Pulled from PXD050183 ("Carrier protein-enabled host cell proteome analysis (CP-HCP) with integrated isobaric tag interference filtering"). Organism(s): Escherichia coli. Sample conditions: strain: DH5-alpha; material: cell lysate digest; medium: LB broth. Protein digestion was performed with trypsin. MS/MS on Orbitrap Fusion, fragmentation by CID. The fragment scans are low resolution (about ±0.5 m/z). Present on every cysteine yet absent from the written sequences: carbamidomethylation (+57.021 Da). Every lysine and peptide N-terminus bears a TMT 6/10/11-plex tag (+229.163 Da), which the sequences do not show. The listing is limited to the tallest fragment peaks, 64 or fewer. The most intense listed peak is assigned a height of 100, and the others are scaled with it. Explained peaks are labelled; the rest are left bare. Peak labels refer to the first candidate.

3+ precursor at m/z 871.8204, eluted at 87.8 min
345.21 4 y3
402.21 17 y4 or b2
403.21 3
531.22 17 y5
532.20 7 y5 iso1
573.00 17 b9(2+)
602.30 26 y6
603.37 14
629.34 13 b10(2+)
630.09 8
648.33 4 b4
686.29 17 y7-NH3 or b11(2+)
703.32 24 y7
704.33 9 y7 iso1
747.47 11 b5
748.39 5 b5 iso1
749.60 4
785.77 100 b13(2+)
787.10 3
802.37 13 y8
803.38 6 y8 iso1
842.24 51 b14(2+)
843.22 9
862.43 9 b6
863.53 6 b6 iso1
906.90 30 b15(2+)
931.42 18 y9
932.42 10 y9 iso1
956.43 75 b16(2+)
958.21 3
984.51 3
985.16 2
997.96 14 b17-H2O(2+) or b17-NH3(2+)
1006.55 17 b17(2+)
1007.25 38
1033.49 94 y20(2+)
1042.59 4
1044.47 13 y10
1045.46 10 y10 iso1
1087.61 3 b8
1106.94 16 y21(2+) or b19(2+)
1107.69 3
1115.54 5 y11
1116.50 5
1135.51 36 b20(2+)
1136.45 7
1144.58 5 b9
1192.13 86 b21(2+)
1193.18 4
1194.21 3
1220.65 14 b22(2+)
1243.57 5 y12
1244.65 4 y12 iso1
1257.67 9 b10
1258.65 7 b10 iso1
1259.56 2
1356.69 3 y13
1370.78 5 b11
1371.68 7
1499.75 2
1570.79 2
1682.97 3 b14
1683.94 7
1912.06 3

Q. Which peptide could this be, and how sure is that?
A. ATFVVDPQGIIQAIEVTAEGIGR (confidence 0.99)

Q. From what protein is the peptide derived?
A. Alkyl hydroperoxide reductase C (ahpC, P0AE10), residues 121 to 143.

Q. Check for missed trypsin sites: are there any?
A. No.